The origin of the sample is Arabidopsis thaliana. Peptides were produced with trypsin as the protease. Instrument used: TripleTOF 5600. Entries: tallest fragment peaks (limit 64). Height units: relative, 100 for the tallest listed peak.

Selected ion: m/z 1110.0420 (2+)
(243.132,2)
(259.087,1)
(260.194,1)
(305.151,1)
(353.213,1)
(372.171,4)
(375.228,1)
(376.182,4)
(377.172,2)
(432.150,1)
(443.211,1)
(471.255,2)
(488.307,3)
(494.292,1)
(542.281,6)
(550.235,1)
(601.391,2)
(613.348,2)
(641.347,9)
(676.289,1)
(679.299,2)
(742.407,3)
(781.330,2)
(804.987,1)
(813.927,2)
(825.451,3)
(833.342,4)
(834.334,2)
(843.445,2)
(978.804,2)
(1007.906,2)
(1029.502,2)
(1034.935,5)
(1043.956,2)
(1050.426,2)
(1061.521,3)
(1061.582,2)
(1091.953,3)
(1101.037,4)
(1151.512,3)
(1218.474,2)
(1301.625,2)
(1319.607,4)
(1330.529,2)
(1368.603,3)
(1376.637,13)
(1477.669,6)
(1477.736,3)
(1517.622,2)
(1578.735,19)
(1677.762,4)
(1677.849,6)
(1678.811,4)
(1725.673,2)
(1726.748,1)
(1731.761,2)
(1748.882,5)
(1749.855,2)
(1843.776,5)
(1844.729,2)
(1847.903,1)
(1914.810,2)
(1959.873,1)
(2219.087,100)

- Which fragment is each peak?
  260.194: y2
375.228: y3
488.307: y4
601.391: y5
1061.521: y9
1319.607: y11
1376.637: y12
1477.669: y13
1578.735: y14
1677.762: y15
1847.903: y17
243.132: b2
372.171: b3
542.281: b5
641.347: b6
742.407: b7
843.445: b8
1029.502: b10
1517.622: b14
1731.761: b16
1959.873: b18
1301.625: y11-H2O
825.451: b8-H2O
613.348: a6
1101.037: p-H2O^2

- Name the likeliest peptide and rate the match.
  LEEVAVTTGEEDEDTILDLK (prob. 98%)

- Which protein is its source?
  Ran-binding protein 1 homolog b (RANBP1B, Q8RWG8), residues 36 to 55; the same sequence is also encoded elsewhere (other genes: 2).